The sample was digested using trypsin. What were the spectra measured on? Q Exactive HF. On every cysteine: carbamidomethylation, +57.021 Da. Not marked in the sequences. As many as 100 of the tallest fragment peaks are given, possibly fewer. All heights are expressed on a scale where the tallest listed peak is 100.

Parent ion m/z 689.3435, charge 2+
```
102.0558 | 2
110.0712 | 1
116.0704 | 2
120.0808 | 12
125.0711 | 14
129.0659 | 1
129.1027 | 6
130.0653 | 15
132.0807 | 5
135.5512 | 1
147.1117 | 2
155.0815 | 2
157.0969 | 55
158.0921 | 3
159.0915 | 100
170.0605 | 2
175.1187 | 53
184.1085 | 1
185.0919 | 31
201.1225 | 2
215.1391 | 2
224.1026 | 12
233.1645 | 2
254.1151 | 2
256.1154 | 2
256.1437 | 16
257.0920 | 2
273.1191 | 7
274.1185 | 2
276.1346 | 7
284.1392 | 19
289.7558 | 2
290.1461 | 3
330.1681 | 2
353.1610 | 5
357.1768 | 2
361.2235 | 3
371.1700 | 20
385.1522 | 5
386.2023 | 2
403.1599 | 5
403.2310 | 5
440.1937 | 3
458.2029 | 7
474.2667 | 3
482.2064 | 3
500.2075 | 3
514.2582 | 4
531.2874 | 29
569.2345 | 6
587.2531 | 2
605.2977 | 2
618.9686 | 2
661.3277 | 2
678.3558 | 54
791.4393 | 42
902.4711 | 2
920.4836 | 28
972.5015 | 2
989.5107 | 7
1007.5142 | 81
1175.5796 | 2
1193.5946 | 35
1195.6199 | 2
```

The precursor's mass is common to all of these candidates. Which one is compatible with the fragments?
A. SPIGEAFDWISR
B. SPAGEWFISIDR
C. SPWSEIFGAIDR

Option C: SPWSEIFGAIDR.

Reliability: almost certain
Annotated peaks: 175.1187 y1, 290.1461 y2, 403.2310 y3, 474.2667 y4, 531.2874 y5, 678.3558 y6, 791.4393 y7, 920.4836 y8, 1007.5142 y9, 1193.5946 y10, 185.0919 b2, 371.1700 b3, 458.2029 b4, 158.0921 y1-NH3, 273.1191 y2-NH3, 386.2023 y3-NH3, 514.2582 y5-NH3, 661.3277 y6-NH3, 902.4711 y8-H2O, 989.5107 y9-H2O, 1175.5796 y10-H2O, 353.1610 b3-H2O, 440.1937 b4-H2O, 569.2345 b5-H2O, 157.0969 a2, 129.0659 GA internal, 256.1437 PW-CO internal, 274.1185 WS internal, 276.1346 FGA internal, 284.1392 PW internal, 330.1681 SEI internal, 357.1768 GAID internal, 385.1522 WSE-H2O internal, 403.1599 WSE internal, 102.0558 immonium E, 120.0808 immonium F, 159.0915 immonium W